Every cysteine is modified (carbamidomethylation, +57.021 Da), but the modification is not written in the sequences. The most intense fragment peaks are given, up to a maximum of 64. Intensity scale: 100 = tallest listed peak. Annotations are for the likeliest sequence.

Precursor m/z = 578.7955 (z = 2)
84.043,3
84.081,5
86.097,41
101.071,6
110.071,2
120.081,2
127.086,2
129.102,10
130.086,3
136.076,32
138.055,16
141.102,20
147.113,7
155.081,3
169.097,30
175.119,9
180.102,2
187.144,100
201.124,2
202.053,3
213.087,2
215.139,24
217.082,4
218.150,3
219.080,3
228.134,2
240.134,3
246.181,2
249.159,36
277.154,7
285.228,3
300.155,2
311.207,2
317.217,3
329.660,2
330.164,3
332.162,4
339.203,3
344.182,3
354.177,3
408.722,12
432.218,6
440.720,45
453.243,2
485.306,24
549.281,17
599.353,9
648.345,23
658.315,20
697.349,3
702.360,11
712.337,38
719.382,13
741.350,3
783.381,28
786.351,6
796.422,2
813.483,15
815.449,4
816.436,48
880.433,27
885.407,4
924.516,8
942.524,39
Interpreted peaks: y1 (175.119); y5 (549.281); y6 (712.337); y7 (783.381); y8 (880.433); y8^2+ (440.720); b2 (277.154); y6-CH4SO (648.345); y7-CH4SO (719.382); y8-CH4SO (816.436); y8-CH4SO^2+ (408.722); a2 (249.159); int(PAY) (332.162); L/I immonium (86.097); Y immonium (136.076)
Peptide candidates:
1. YLPAYGM(+15.99)VAR: 99%
Chemical formula: C53H81N13O14S; Monoisotopic mass: 1155.5747 Da; Error: +1.5 ppm; Intensity explained: 46%; Bond coverage: 5 of 9; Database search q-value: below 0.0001; From protein: Isochorismatase-like domain-containing protein (SMACR_06694, A0A8S8ZKN8); Protein positions: 243-252; Precursor neutral mass: 1155.576 Da
Probable second peptide in the scan: TIETLNPAAVK [z=2] - y1 (147.113); b2 (215.139); y2 (246.181); y3 (317.217); b3 (344.182); y5 (485.306); y6 (599.353); y8 (813.483); y9 (942.524)

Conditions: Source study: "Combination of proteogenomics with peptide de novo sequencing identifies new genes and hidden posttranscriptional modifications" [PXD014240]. organism=Sordaria macrospora. The sample: strain: R19027 (wild type); genotype: wild type; genome: PRJNA391581; material: mycelium; time: 7 days; medium: BMM liquid medium; method: trypsin digestion, pH 8. Enzymatic digestion was performed using trypsin.